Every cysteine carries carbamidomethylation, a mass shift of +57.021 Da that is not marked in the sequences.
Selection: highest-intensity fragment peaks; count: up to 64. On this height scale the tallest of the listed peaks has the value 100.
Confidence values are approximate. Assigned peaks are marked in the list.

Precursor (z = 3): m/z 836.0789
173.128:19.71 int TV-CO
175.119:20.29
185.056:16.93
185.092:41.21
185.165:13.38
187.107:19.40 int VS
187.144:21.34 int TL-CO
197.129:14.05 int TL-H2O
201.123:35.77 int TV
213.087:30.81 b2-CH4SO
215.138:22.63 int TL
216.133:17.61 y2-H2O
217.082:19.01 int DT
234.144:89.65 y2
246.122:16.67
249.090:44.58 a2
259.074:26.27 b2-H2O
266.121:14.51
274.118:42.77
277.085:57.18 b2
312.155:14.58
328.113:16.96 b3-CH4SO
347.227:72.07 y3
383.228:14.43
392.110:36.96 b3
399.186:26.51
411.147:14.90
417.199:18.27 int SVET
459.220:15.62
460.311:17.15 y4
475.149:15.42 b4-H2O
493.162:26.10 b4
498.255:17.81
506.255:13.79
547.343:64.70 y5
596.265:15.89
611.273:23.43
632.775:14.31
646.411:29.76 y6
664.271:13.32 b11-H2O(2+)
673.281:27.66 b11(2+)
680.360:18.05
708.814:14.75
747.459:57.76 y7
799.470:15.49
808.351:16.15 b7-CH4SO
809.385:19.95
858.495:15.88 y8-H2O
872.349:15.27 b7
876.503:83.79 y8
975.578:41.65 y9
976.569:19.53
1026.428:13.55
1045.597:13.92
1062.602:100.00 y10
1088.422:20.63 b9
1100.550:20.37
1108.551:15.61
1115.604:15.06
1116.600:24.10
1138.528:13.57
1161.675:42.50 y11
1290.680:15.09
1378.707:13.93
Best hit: M(+15.99)EDTLEHTDKEVSVETVSILSK
Certainty: 99%
Other contenders: none
Modifications: oxidation on M1
Error: -0.3 ppm
Bonds covered: 15 of 21
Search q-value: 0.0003
Protein: A-kinase anchor protein 12 (AKAP12, Q02952)
Position in protein: 1239-1260
Organism: Homo sapiens
Precursor neutral mass: 2505.215 Da
Order taken from the database: M1-E2, L5-H7, T8-D9, K10-E11, S21-K22

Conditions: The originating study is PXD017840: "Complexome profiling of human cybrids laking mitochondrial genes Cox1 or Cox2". This sample is of Homo sapiens origin. Sample conditions: run type: fraction series; strain: 143B osteosarcoma-derived cybrid; genotype: lacking mitochondrial MT-CO2 (Cox2); extract: blue-native gel slice, in-gel tryptic digest; fraction: 31. The sample was digested using trypsin. These are HCD spectra acquired on Q Exactive.